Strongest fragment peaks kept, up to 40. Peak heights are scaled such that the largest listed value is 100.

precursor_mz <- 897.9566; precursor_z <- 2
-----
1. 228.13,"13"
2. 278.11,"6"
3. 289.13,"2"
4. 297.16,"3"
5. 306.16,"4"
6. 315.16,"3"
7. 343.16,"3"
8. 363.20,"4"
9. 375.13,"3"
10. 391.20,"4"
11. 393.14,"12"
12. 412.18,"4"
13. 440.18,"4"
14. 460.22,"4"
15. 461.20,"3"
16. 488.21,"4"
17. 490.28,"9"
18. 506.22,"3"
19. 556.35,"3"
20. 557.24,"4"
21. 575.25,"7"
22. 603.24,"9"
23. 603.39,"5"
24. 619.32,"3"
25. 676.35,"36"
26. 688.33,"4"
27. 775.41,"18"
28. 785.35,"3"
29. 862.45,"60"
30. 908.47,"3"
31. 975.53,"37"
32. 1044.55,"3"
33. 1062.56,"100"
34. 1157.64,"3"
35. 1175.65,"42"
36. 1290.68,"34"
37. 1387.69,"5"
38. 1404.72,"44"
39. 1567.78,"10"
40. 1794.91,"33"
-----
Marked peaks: 228.13 -> b3; 278.11 -> int(YN); 289.13 -> y2-NH3; 306.16 -> y2; 343.16 -> int(NDL); 363.20 -> a4; 391.20 -> b4; 393.14 -> int(YND); 488.21 -> b5-NH3; 490.28 -> y4; 506.22 -> int(IYND); 603.24 -> b6-NH3; 619.32 -> y5; 676.35 -> y6; 775.41 -> y7; 862.45 -> y8; 975.53 -> y9; 1044.55 -> y10-H2O; 1062.56 -> y10; 1157.64 -> y11-H2O; 1175.65 -> y11; 1290.68 -> y12; 1387.69 -> y13-NH3; 1404.72 -> y13; 1567.78 -> y14; 1794.91 -> p
Assignment: GGIYNDLSLSVGEALMR (confidence 99%)
Mods: none; Elemental formula: C77H127N21O26S; Monoisotopic mass: 1793.8982 Da; Mass error: +0.3 ppm; Share of listed intensity explained: 91%; Bond coverage: 12 of 16; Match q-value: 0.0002; Protein's organism: Saccharomyces cerevisiae

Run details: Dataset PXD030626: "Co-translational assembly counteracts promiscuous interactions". Source species: Saccharomyces cerevisiae. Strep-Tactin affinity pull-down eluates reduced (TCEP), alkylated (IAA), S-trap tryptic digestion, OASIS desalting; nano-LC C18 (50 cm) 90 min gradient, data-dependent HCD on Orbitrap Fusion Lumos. Experimental condition: material: affinity pull-down eluate. Cleaved with trypsin. The measurements were made on Orbitrap Fusion Lumos. Fragment m/z values are singly charged equivalents where a charge could be assigned, and as recorded otherwise.